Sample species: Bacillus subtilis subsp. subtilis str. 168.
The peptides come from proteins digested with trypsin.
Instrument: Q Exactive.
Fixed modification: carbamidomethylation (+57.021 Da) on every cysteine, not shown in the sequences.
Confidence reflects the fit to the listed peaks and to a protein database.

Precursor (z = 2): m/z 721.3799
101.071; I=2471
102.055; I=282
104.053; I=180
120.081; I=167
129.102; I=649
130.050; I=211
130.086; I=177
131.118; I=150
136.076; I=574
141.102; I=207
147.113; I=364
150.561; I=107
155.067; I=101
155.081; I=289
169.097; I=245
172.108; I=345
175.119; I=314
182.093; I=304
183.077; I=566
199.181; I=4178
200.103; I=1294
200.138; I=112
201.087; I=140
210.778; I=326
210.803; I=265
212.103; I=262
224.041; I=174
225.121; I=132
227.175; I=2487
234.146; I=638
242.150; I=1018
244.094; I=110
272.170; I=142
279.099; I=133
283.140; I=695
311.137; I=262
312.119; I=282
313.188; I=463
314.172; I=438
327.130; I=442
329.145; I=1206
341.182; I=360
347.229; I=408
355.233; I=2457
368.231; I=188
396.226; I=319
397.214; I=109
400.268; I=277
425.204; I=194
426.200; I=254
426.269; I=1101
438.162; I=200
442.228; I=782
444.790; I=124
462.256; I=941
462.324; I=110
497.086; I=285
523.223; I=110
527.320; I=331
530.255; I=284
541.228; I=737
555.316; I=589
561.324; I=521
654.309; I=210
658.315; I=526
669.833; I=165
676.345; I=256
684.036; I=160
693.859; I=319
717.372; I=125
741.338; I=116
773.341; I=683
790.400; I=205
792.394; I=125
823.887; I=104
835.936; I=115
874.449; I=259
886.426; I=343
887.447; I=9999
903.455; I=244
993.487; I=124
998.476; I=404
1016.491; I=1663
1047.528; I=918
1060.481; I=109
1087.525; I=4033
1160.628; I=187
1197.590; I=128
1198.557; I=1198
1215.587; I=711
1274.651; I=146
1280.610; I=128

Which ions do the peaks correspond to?
147.113 → y1 +K
234.146 → y2 +S
347.229 → y3 +L
462.256 → y4 +D
561.324 → y5 +V
676.345 → y6 +D
790.400 → y7 +N
887.447 → y8 +P
1016.491 → y9 +E
1087.525 → y10 +A
1215.587 → y11 +Q
227.175 → b2 +LL
355.233 → b3 +Q
426.269 → b4 +A
555.316 → b5 +E
129.102 → y1-18
130.086 → y1-17
998.476 → y9-18
1198.557 → y11-17
199.181 → a2
527.320 → a5
172.108 → int. QA-28
183.077 → int. AE-18
200.103 → int. QA
201.087 → int. AE
212.103 → int. PN
242.150 → int. LQ
311.137 → int. QAE-18
313.188 → int. LQA
327.130 → int. PND
329.145 → int. QAE
426.200 → int. QAEP
442.228 → int. LQAE
541.228 → int. PNDVD
654.309 → int. PNDVDL
101.071 → imm Q
102.055 → imm E

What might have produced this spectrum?
LLQAEPNDVDLSK, probability 99%

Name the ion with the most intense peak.
m/z 887.447 is y8: the last 8 residues (PNDVDLSK), charge 1+.

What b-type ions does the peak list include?
b2, b3, b4 and b5.